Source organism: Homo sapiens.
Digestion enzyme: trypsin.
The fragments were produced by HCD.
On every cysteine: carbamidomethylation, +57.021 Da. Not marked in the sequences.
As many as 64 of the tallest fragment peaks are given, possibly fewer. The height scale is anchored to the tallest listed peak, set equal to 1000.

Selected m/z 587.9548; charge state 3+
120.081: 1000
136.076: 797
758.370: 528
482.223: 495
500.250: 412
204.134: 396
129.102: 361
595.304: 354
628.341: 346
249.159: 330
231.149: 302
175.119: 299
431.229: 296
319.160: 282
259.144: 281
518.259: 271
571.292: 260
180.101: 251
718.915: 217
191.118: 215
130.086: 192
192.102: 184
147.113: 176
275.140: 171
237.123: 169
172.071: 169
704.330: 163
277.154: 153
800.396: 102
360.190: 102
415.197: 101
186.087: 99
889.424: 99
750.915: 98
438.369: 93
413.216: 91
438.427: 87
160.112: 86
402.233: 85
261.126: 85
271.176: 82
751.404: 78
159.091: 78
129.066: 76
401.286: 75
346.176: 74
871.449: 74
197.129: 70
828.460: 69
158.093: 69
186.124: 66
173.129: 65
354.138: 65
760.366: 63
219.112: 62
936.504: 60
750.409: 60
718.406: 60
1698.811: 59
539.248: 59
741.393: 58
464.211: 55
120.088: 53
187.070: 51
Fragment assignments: 147.113 = y1 +K; 204.134 = y2 +G; 319.160 = y3 +D; 482.223 = y4 +Y; 595.304 = y5 +I; 758.370 = y6 +Y; 871.449 = y7 +I; 261.126 = b2 +(+42.01)-FA; 129.102 = y1-H2O; 130.086 = y1-NH3; 186.124 = y2-H2O; 464.211 = y4-H2O; 415.197 = b4-H2O; 120.081 = immonium F; 136.076 = immonium Y
Interpretation: (+42.01)-FATASADGQIYIYDGK
Conf.: 0.90
PTMs: acetylation on the N-terminus | Formula: C80H116N18O27 | Calculated monoisotopic mass: 1760.8257 Da | Error: +9.5 ppm | Intensity explained: 42%